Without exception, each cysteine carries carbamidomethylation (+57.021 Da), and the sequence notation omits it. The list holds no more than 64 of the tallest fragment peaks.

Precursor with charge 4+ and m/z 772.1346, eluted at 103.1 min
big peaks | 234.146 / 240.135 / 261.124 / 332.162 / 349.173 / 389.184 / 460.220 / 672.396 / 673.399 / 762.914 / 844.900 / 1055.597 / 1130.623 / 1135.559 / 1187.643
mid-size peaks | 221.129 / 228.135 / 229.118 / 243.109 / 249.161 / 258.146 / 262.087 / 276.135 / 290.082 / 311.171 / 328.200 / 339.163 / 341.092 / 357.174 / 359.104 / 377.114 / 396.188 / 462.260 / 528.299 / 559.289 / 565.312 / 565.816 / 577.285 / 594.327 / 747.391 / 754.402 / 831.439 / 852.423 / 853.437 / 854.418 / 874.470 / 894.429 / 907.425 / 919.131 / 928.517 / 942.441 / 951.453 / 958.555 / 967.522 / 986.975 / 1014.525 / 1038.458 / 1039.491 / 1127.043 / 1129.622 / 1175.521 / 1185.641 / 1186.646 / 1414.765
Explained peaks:
mz,ion
234.15,y2
349.17,y3
462.26,y4
577.29,y5
747.39,y7
907.43,y8
1038.46,y9
1175.52,y10
844.90,y15^2+
894.43,y16^2+
951.45,y17^2+
986.98,y18^2+
1135.56,y21^2+
261.12,b2
332.16,b3
389.18,b4
460.22,b5
559.29,b6
1014.53,b10
942.44,y17-18^2+
1127.04,y21-17^2+
228.14,int. GAV
229.12,int. VE
240.14,int. EK-18
258.15,int. EK
276.14,int. FAG
Match: [+42.0106]-AFAGAVEKPTVANVGSQLQHMCGLDIDSK (almost certain)
Theoretical neutral mass: 3084.5009 Da
Error: +2.7 ppm
Explained intensity: 47%
Backbone bonds with an ion: 19 of 28
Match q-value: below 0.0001

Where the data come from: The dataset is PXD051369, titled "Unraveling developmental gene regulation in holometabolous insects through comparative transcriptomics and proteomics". The sample comes from Bombyx mori. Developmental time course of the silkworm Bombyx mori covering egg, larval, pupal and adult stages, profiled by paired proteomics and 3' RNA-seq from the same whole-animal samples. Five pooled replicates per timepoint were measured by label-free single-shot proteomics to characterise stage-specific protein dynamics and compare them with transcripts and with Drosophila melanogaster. Experimental condition: material: whole animal; time: pupa, day 3 post-pupation; stage: pupa. Digestion: trypsin. Acquisition details: instrument Orbitrap Exploris 480, fragmentation HCD.